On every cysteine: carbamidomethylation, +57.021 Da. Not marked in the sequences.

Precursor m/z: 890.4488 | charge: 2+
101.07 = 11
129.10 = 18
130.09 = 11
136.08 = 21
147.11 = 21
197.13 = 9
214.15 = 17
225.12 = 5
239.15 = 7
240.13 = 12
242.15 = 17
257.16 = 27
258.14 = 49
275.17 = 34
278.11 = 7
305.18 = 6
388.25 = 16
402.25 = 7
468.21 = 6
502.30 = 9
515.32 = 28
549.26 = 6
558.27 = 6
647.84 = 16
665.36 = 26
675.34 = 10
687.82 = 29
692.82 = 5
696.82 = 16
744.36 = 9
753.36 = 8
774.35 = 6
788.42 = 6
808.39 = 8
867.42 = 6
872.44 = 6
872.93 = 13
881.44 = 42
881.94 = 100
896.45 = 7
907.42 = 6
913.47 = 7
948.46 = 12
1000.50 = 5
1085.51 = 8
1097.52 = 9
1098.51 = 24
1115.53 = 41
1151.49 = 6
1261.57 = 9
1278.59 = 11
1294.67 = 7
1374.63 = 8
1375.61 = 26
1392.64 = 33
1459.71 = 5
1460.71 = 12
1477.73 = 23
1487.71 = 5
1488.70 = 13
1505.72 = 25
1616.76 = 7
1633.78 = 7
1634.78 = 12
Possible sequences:
- QLEDGRTLSDYNIQK (0.99)
Mass error: +1.8 ppm
Explained intensity: 83%
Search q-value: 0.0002
Order taken from the database: Q1-L2, E3-D4, G5-L8
Interpreted peaks: a1 (101.07), y1-H2O (129.10), y1-NH3 (130.09), Imm-Y (136.08), y1 (147.11), a2 (214.15), b2-NH3 (225.12), b2 (242.15), y2-H2O (257.16), y2-NH3 (258.14), y2 (275.17), int. YN (278.11), y3 (388.25), b4-H2O (468.21), y4 (502.30), b10-H2O++ (549.26), b10++ (558.27), y11++ (647.84), y5 (665.36), b12-H2O++ (687.82), b12++ (696.82), b13-H2O++ (744.36), b13++ (753.36), b14-H2O++ (808.39), y7 (867.42), prec-H2O++ (881.44), prec-NH3++ (881.94), b8-NH3 (896.45), b8 (913.47), b9 (1000.50), b10-H2O (1097.52), b10-NH3 (1098.51), b10 (1115.53), b11-NH3 (1261.57), b11 (1278.59), y11 (1294.67), b12-H2O (1374.63), b12-NH3 (1375.61), b12 (1392.64), a13 (1477.73), b13-H2O (1487.71), b13-NH3 (1488.70), b13 (1505.72), b14-NH3 (1616.76), b14 (1633.78), b14 isotope (1634.78)

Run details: The material is from Homo sapiens. Conditions of this sample: material: right atrium biopsy; clinical group: mitral valve regurgitation; fraction: 1. Protease used: trypsin. Acquired on Q Exactive with HCD.